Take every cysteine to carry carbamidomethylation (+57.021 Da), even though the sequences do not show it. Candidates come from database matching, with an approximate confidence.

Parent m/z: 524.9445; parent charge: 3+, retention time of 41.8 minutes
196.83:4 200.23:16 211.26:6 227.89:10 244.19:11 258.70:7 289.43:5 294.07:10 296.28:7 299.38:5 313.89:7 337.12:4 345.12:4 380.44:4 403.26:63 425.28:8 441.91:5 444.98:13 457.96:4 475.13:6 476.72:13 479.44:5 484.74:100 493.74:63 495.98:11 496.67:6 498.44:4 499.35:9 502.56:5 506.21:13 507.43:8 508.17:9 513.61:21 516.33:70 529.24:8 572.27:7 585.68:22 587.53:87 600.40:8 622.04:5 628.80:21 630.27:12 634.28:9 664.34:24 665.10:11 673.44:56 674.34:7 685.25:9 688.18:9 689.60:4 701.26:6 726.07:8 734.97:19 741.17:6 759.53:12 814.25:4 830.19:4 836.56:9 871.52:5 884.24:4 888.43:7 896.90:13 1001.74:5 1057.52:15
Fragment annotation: 403.26 is y3, 516.33 is y4, 258.70 is y4++, 587.53 is y5, 759.53 is y7, 380.44 is y7++, 888.43 is y8, 444.98 is y8++, 1001.74 is y9, 673.44 is y12++, 299.38 is b3, 572.27 is b5, 685.25 is b6, 493.74 is b9++, 1057.52 is b10, 529.24 is b10++, 585.68 is b11++, 499.35 is y4-NH3, 871.52 is y8-NH3, 664.34 is y12-H2O++, 484.74 is b9-H2O++, 200.23 is a2
Proposed sequence: NLACIIETAAINNR
Probability correct: 99%
Intensity explained: 64%; Bond coverage: 8 of 13; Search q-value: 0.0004; Observed mass: 1571.812 Da; Order not shown by the fragments: N1-L2, C4-I5, T8-A9, N12-R14

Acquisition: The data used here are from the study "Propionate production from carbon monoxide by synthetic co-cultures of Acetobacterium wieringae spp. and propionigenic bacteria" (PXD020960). The study's record names Acetobacterium wieringae and Anaerotignum neopropionicum DSM 3847. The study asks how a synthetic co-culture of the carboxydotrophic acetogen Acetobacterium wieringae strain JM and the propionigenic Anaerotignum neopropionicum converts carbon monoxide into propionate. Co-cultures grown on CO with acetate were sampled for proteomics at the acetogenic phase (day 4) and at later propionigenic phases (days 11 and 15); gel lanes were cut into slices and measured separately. Cell pellets lysed in SDS buffer with sonication; 60 µg protein run shortly on SDS-PAGE, lane cut into four slices, reduced, alkylated, in-gel trypsin digested, C18 cleanup; nanoLC C18 reversed phase, LTQ-Orbitrap XL positive mode, data-dependent CID MS/MS, label-free quantitation. Recorded for this sample: strain: Acetobacterium wieringae strain JM + Anaerotignum neopropionicum DSM 3847; material: cell pellet; treatment: carbon monoxide with 20 mM acetate; medium: basal medium with 1 mM formate, 0.1 g/L yeast extract, 20 mM acetate, CO/N2/CO2 (50:30:20) headspace; time: day 15; extract: SDS lysate, in-gel trypsin digest; fraction: gel slice 1. Peptides were generated by digestion with trypsin. Peptides were fragmented with CID. Fragment masses are of low resolution, good to about 0.5 m/z.